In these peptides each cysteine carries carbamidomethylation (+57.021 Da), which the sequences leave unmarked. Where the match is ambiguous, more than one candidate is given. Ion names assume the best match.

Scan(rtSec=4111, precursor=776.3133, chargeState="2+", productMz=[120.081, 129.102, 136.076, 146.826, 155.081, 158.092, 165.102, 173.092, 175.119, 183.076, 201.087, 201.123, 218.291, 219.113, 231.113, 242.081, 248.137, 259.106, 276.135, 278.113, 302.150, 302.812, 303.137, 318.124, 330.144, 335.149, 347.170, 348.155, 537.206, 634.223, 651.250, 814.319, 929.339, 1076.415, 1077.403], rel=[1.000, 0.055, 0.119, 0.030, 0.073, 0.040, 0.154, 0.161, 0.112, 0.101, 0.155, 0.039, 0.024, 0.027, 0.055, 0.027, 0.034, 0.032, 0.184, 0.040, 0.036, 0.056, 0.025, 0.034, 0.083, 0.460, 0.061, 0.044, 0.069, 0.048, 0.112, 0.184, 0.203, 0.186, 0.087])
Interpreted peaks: imm. F 120.081, imm. Y 136.076, y(1)-NH3 158.092, a(2) 173.092, y(1) 175.119, b(2)-H2O 183.076, b(2) 201.087, internal AF 219.113, internal FQ-CO 248.137, internal FQ 276.135, internal YN 278.113, y(2)-NH3 318.124, b(3)-H2O 330.144, y(2) 335.149, internal AFQ 347.170, b(3) 348.155, y(4) 537.206, y(5)-NH3 634.223, y(5) 651.250, y(6) 814.319, y(7) 929.339, y(8) 1076.415
What it could be: {"EAFQFDYNSDCR": "99%"}
Modifications: only the fixed ones
Chemical formula: C66H90N18O24S
Monoisotopic mass: 1550.6096 Da
Share of listed intensity explained: 83%
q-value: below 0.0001

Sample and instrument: Species in the dataset: Candida albicans and Proteus mirabilis HI4320. Sample details: strain: HI4320; medium: KBM cell culture medium; treatment: none (unconditioned medium); time: 5 h. Protease: trypsin. The instrument was Q Exactive HF.